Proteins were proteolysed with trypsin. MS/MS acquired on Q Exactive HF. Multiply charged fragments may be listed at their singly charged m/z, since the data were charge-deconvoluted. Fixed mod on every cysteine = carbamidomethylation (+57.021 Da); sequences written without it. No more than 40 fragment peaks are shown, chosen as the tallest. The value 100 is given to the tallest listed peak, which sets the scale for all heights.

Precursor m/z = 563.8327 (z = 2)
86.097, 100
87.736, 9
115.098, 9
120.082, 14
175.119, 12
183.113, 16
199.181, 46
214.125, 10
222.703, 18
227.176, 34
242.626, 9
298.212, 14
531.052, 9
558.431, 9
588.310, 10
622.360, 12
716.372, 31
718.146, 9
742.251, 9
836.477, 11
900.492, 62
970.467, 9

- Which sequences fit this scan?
  IIALQEGGGLR (near certain, 99%)

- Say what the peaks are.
  175.119 [y1]; 588.310 [y6]; 716.372 [y7]; 900.492 [y9]; 227.176 [b2]; 298.212 [b3]; 199.181 [a2]; 86.097 [immonium L/I]

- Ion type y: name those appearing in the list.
  y1, y6, y7 and y9.